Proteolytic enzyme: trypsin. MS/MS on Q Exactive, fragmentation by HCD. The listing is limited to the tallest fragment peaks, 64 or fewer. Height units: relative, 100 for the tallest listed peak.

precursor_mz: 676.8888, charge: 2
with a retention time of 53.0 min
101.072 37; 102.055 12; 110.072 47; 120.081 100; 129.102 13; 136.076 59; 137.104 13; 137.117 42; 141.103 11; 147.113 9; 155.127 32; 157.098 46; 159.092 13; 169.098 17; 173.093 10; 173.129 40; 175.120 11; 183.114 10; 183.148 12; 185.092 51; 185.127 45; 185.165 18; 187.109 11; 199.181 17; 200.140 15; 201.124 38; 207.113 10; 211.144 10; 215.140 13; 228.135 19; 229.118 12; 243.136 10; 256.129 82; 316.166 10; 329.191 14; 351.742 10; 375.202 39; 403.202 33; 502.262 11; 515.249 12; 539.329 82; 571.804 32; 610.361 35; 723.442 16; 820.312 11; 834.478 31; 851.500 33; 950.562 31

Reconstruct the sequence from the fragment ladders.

The precursor ion (m/z 676.8888, charge 2+) has a neutral mass of 1351.763 Da.

y ladder from the C-terminus, baseline water + proton = 19.018:
y1 155.127: +136.109 = K(+8.01)
y3 329.191: +174.064 = tentatively S + S
y5 539.329: +210.138 = a gap, perhaps L/I + P
y6 610.361: +71.032 = A
y7 723.442: +113.081 = L/I
y8 851.500: +128.058 = Q
y9 950.562: +99.062 = V
From the final y ion to the whole peptide (MH+): 402.21 = residues not identified by this step

Reading the b ions from the N-terminus, with a proton (1.007) as the start:
b2 185.092: +184.085 = a gap, perhaps P + S
b3 256.129: +71.037 = A
b4 403.202: +147.073 = F
b5 502.262: +99.060 = V

That gives [gap 184.085]AFVQLA[gap 210.138][gap 174.064]K(+8); these steps do not settle the rest. Leu and Ile weigh the same, so both are written L.

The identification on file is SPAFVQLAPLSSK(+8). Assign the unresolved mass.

The gap of 184.085 is SP, calculated 184.085.
The gap of 210.138 is PL, calculated 210.137.
The gap of 174.064 is SS, calculated 174.064.
Its calculated mass is 1351.759 Da, and the precursor gives 1351.763.

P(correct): 99%
Assigned peaks: [(120.08, "F immonium"), (539.33, "y5+"), (256.13, "b3+"), (185.09, "b2+"), (157.10, "a2+"), (185.13, "int(LA)"), (137.12, "y1-H2O+"), (173.13, "int(LS-CO)"), (375.20, "a4+"), (201.12, "int(LS)"), (101.07, "Q immonium"), (610.36, "y6+"), (851.50, "y8+"), (403.20, "b4+"), (155.13, "y1+"), (950.56, "y9+"), (834.48, "y8-NH3+"), (228.14, "a3+"), (169.10, "int(PA)"), (723.44, "y7+"), (329.19, "y3+"), (183.15, "int(PL-CO)"), (141.10, "int(PA-CO)"), (502.26, "b5+"), (316.17, "int(PAF)"), (183.11, "int(LS-H2O)"), (211.14, "int(PL)")]